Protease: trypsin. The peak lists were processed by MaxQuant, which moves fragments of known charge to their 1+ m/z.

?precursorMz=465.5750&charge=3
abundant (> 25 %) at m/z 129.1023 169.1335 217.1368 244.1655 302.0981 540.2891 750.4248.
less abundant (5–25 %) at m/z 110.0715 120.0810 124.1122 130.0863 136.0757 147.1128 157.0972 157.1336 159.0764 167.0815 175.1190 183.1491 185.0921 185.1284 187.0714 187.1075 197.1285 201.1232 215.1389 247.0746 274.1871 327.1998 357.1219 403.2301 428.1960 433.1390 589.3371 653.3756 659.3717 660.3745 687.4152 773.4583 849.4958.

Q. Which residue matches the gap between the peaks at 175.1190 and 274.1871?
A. Peak-to-peak difference 99.0681; matches valine (V), residue mass 99.0684.

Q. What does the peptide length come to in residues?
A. Length: 12 residues.

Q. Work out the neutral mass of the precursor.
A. 1393.703 Da, which is the difference m/z − 1.00728 multiplied by 3.

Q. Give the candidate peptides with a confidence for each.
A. LMDADVPIHEVR 99%

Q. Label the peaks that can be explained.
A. {"imm H": 110.0715, "y1": 175.1190, "a2": 217.1368, "y2": 274.1871, "int(DAD)": 302.0981, "y3": 403.2301, "int(MDAD)": 433.1390, "y4": 540.2891, "y5": 653.3756, "y6": 750.4248, "y7": 849.4958}

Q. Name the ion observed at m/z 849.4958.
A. m/z 849.4958 is identified as y7, representing the last 7 residues (VPIHEVR), charge 1+.

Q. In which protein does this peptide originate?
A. non-specific serine/threonine protein kinase (LOC118275792, A0A9R0EW14, Spodoptera frugiperda), residues 1161 to 1172 (other genes whose proteins hold it: 1).

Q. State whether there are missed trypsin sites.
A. Zero missed sites.